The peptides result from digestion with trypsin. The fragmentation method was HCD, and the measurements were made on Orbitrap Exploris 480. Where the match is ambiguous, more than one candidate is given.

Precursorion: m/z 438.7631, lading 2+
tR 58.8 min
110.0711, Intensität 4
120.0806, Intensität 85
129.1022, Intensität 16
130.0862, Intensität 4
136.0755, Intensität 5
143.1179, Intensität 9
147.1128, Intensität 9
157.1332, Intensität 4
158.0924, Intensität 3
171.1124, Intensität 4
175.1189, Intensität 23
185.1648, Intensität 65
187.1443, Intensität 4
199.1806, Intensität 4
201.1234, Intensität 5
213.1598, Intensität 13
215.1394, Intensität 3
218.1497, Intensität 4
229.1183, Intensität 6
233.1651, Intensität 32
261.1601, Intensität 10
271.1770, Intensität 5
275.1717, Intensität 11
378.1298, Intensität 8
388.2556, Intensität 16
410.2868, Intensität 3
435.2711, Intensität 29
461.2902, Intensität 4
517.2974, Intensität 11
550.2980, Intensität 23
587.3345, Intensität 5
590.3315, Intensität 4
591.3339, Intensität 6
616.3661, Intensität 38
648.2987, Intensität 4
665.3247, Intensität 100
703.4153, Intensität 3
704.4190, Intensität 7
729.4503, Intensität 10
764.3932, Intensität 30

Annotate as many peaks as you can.
* 147.1128 = y_1 +K
* 218.1497 = y_2 +A
* 275.1717 = y_3 +G
* 388.2556 = y_4 +L
* 517.2974 = y_5 +E
* 616.3661 = y_6 +V
* 729.4503 = y_7 +L
* 261.1601 = b_2 +FL
* 129.1022 = y_1-H2O
* 130.0862 = y_1-NH3
* 201.1234 = y_2-NH3
* 233.1651 = a_2
* 120.0806 = immonium F

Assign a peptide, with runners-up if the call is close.
FLVELGAK
ID confidence: 99%
Lower-ranked matches: nothing close